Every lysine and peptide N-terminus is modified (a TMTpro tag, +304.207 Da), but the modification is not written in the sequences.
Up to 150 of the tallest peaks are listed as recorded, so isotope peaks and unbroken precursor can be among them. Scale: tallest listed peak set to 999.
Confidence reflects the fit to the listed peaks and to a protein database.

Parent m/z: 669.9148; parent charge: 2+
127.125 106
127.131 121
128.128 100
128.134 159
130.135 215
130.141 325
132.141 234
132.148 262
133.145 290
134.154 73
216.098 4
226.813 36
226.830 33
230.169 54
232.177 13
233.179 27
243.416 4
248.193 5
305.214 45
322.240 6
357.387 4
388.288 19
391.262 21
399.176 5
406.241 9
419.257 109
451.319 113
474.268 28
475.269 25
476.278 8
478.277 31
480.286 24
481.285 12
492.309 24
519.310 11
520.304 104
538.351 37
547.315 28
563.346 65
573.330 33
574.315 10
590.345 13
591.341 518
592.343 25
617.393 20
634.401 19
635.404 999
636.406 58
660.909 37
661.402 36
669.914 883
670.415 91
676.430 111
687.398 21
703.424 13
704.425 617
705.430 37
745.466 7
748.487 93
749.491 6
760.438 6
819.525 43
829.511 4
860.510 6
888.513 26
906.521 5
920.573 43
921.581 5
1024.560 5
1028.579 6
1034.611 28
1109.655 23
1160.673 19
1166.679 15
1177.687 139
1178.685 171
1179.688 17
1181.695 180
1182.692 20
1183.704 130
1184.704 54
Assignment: NTAIPSK
Probability: 99%
Chemical formula: C47[13C]14H105N11[15N]4O17 | Explained intensity: 83% | Cleavages seen: 6 of 6 | Protein: Chaperone protein DnaK (dnaK, Q6MNF8) | Precursor neutral mass: 1337.815 Da | Order taken from the database: none
Explained peaks: 451.319 is y1, 538.351 is y2, 635.404 is y3, 748.487 is y4, 819.525 is y5, 920.573 is y6, 419.257 is b1, 520.304 is b2, 591.341 is b3, 704.425 is b4, 888.513 is b6, 617.393 is y3-H2O, 573.330 is b3-H2O, 574.315 is b3-NH3, 687.398 is b4-NH3, 391.262 is a1, 492.309 is a2, 563.346 is a3, 676.430 is a4, 860.510 is a6, 660.909 is precursor-H2O^2+, 661.402 is precursor-NH3^2+, 669.914 is precursor^2+, 305.214 is tag ion, 127.125 is reporter, 127.131 is reporter, 128.128 is reporter, 128.134 is reporter, 130.135 is reporter, 130.141 is reporter, 132.141 is reporter, 132.148 is reporter, 133.145 is reporter, 134.154 is reporter, 592.343 is b3 iso1, 636.406 is y3 iso1, 670.415 is precursor^2+ iso1, 705.430 is b4 iso1, 749.491 is y4 iso1, 921.581 is y6 iso1

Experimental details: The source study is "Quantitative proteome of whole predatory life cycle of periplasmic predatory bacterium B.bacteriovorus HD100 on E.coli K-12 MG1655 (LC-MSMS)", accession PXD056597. The sample analysed here came from Bdellovibrio bacteriovorus HD100. Experimental condition: strain: HD100 and K-12 MG1655; material: cell pellet; genotype: wild type; medium: Ca/HEPES buffer. The proteins were cleaved with trypsin. Instrument of acquisition: Orbitrap Fusion Lumos.